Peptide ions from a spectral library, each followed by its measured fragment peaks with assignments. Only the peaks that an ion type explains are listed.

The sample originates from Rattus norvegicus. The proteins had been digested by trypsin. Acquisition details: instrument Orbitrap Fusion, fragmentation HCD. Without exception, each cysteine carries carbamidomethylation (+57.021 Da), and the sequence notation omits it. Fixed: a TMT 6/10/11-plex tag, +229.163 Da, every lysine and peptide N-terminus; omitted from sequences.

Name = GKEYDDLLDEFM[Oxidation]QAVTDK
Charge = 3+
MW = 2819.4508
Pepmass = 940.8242
No.,Product m/z,Abundance,label
1,120.0806,69,imm(F)
2,230.1700,358,tag ion
3,245.0767,33,DE internal
4,276.1012,26,M[Oxidation]Q internal
5,347.1386,21,M[Oxidation]QA internal
6,376.2762,430,y1
7,387.2503,60,b3++
8,392.1455,22,DEF internal
9,468.7824,26,b4++
10,491.3030,130,y2
11,526.2954,272,b5++
12,574.8034,27,b6-H2O++
13,583.8088,999,b6++
14,592.3510,318,y3
15,640.3510,237,b7++
16,644.4504,23,b2
17,691.4194,191,y4
18,696.8937,109,b8++
19,745.4014,27,b9-H2O++
20,754.4066,561,b9++
21,762.4564,146,y5
22,773.4933,39,b3
23,809.9230,19,b10-H2O++
24,818.9277,261,b10++
25,873.4894,72,y6-NH3
26,890.5150,60,y6
27,892.4615,45,b11++
28,973.5515,67,y7-CH4SO
29,1051.5829,73,b5
30,1120.6189,20,y8-CH4SO
31,1166.6094,199,b6
32,1279.6925,45,b7
33,1507.8024,49,b9
Estimated confidence: secure, 99%

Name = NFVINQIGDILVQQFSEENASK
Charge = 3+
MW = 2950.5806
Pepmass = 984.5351
No.,Product m/z,Abundance,label
1,120.0805,403,imm(F)
2,230.1699,999,tag ion
3,376.2762,511,y1
4,463.3084,320,y2
5,473.2719,186,b2-H2O
6,491.2820,417,b2
7,590.3506,853,b3
8,648.3863,188,y4
9,703.4348,532,b4
10,777.4318,224,y5
11,817.4768,261,b5
12,945.5350,476,b6
13,993.5081,182,y7
14,1230.6680,481,b9
Estimated confidence: secure, 99%

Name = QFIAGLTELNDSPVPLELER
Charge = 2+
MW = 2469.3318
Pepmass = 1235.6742
No.,Product m/z,Abundance,label
1,120.0805,56,imm(F)
2,169.1333,68,PV-CO internal
3,175.1185,304,y1
4,183.1488,245,PL-CO internal
5,197.1281,74,PV internal
6,211.1437,148,PL internal
7,215.1385,93,LT internal
8,225.1235,35,EL-H2O internal
9,230.1697,565,tag ion
10,231.0977,46,TE internal
11,242.1501,35,IAG internal
12,243.1334,92,EL internal
13,287.1346,35,y2-NH3
14,304.1610,36,y2
15,330.2337,412,a1
16,340.1864,324,PLE internal
17,358.2288,999,b1
18,400.2200,44,y3-NH3
19,417.2454,164,y3
20,453.2703,122,PLEL internal
21,477.3025,310,a2
22,505.2974,848,b2
23,582.3124,56,PLELE internal
24,590.3874,173,a3
25,618.3816,330,b3
26,689.4188,276,b4
27,739.3975,111,y6-NH3
28,746.4405,226,b5
29,756.4255,156,y6
30,831.5294,62,a6
31,859.5234,89,b6
32,952.5464,123,y8
33,960.5729,35,b7
34,1039.5779,448,y9
35,1071.6027,41,b8-H2O
36,1089.6127,44,b8
37,1154.6050,38,y10
38,1381.7346,31,y12
Estimated confidence: secure, 99%